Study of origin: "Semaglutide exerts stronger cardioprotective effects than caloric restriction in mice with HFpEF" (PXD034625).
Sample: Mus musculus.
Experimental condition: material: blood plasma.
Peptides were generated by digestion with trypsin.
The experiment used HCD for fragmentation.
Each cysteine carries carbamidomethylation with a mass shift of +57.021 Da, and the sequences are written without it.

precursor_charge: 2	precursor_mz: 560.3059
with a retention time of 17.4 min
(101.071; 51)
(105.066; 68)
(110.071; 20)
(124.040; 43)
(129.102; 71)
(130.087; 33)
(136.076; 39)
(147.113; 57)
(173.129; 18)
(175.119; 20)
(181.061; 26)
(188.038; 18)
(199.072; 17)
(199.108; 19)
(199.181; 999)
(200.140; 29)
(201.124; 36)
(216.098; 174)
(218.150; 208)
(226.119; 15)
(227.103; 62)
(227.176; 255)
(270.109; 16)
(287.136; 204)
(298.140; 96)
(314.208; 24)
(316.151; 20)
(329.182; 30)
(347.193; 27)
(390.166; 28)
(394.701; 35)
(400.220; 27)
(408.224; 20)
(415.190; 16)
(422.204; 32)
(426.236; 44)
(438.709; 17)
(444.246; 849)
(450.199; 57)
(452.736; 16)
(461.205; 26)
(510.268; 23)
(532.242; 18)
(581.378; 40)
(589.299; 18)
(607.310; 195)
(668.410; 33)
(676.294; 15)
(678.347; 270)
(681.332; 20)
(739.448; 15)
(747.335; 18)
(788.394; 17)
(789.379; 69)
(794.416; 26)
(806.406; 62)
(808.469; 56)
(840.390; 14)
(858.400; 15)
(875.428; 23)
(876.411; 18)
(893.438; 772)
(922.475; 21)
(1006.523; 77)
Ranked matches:
1) IISQAYPEAK (very high, 99%)
Mods: none; Elemental formula: C51H82N12O16; Monoisotopic mass: 1118.5972 Da; Matched intensity: 88%; Bond coverage: 9 of 9; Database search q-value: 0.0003; Organism: Mus musculus; Precursor neutral mass: 1118.597 Da
Fragment matches: 199.181 [a2], 444.246 [y4], 893.438 [y8], 678.347 [y6], 227.176 [b2], 218.150 [y2], 287.136 [internal SQA], 607.310 [y5], 216.098 [internal SQ], 298.140 [internal PEA], 1006.523 [y9], 129.102 [y1-H2O], 789.379 [y7-NH3], 227.103 [internal PE], 806.406 [y7], 147.113 [y1], 450.199 [internal SQAY], 101.071 [immonium Q], 426.236 [y4-H2O], 136.076 [immonium Y], 201.124 [y2-NH3], 394.701 [y7-H2O++], 130.087 [y1-NH3], 329.182 [y3-H2O], 200.140 [y2-H2O], 390.166 [internal YPE], 347.193 [y3], 400.220 [internal ISQA], 461.205 [internal AYPE], 314.208 [b3], 875.428 [y8-H2O], 199.108 [internal PE-CO], 876.411 [y8-NH3], 589.299 [y5-H2O], 788.394 [y7-H2O], 438.709 [y8-NH3++]